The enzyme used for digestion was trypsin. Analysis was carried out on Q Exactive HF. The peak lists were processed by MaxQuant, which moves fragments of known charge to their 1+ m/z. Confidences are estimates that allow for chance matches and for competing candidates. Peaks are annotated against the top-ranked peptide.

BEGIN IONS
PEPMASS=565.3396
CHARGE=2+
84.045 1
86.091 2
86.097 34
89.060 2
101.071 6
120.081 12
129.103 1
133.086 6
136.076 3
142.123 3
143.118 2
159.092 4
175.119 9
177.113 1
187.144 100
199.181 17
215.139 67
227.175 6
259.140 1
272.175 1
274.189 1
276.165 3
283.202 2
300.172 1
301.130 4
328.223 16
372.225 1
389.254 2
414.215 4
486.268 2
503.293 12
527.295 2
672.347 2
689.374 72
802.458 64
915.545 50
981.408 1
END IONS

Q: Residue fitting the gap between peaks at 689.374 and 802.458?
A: The match is leucine or isoleucine (L/I): gap 113.084, residue mass 113.084.

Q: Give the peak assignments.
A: {"a2": 187.144, "y5": 689.374, "b2": 215.139, "y6": 802.458, "y7": 915.545, "L/I immonium": 86.097, "internal LI-28": 199.181, "b3": 328.223, "y4": 503.293, "y1": 175.119, "internal LI": 227.175, "W immonium": 159.092, "internal IWN": 414.215, "internal WN": 301.130, "y2": 276.165, "y4-17": 486.268, "y5-17": 672.347, "y3": 389.254, "internal IIWN": 527.295, "internal IW": 300.172, "y3-17": 372.225, "y2-17": 259.140, "internal IW-28": 272.175}

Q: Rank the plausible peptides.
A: TLIIWNLTR
P(correct): 0.99
Competing matches: none

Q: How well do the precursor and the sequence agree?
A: The calculated value is m/z 565.3400, and the resulting error is -0.8 ppm.

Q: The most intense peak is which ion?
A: m/z 187.144 is identified as a2, representing the first 2 residues (TL), charge 1+, minus CO.

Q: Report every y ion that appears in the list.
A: y1, y2, y3, y4, y5, y6 and y7.

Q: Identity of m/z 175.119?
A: Ion y1 is the peak at m/z 175.119: the last residue (R), charge 1+.